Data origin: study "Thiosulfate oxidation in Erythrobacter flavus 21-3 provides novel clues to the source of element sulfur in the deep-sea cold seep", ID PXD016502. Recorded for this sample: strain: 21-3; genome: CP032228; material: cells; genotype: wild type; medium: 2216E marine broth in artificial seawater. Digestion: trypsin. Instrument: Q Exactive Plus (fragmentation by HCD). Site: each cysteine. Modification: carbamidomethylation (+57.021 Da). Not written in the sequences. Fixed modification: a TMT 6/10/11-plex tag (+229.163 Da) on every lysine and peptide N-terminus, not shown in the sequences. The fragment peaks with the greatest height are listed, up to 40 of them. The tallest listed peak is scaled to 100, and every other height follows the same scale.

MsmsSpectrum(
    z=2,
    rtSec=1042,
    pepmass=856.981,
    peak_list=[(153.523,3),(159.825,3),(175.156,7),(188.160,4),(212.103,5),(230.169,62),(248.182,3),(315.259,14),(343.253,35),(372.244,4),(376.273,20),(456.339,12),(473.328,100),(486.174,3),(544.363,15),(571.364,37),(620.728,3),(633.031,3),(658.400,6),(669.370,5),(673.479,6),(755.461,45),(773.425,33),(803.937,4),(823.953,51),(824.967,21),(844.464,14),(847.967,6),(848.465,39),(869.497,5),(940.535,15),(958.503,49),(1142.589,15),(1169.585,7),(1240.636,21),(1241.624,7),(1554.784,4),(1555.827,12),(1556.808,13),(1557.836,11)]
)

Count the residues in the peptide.
12 amino acid residues.

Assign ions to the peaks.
{"376.273": "y_1", "473.328": "y_2", "544.363": "y_3", "755.461": "y_5", "869.497": "y_6", "940.535": "y_7", "1142.589": "y_9", "343.253": "b_1", "456.339": "b_2", "571.364": "b_3", "658.400": "b_4", "773.425": "b_5", "844.464": "b_6", "958.503": "b_7", "1169.585": "b_9", "1240.636": "b_10", "315.259": "a_1", "847.967": "p-H2O++", "848.465": "p-NH3++", "212.103": "NP internal", "230.169": "whole tag"}

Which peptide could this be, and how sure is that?
ILDSDANPNAPK
Confidence: 99%

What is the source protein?
DNA primase (dnaG, A0A5P6NFF3), residues 216 to 227.

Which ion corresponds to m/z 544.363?
That's y_3 at m/z 544.363, in other words the last 3 residues (APK), charge 1+.